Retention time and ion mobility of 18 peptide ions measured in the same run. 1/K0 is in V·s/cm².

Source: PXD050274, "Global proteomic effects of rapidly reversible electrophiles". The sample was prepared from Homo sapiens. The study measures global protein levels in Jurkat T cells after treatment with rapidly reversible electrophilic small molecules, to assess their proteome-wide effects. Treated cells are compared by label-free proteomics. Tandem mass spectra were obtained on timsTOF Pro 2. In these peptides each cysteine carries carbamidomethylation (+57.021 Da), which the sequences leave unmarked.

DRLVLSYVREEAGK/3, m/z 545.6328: 28.0 min, 1/K0 0.826
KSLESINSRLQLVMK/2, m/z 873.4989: 29.8 min, 1/K0 1.099
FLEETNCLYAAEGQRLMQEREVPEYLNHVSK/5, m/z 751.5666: 36.3 min, 1/K0 0.939
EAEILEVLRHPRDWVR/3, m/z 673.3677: 37.2 min, 1/K0 0.896
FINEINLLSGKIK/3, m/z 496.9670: 29.7 min, 1/K0 0.795
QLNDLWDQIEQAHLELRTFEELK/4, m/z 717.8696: 47.5 min, 1/K0 0.933
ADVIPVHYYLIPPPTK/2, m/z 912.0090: 37.3 min, 1/K0 1.142
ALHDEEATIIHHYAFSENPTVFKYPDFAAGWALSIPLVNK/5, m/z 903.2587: 46.7 min, 1/K0 1.103
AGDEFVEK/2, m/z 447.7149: 19.6 min, 1/K0 0.738
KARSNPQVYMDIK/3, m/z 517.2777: 22.0 min, 1/K0 0.842
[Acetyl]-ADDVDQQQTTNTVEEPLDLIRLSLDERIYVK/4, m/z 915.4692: 50.0 min, 1/K0 1.046
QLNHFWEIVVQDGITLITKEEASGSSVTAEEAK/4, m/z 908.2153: 54.7 min, 1/K0 1.066
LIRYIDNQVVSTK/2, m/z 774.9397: 26.5 min, 1/K0 1.052
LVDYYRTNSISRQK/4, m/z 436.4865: 21.2 min, 1/K0 0.750
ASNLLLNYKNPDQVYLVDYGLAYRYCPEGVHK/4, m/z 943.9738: 39.2 min, 1/K0 1.052
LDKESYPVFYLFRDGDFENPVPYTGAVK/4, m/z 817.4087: 44.5 min, 1/K0 0.941
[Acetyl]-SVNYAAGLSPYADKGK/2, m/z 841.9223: 31.5 min, 1/K0 1.125
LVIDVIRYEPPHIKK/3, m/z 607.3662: 30.9 min, 1/K0 0.848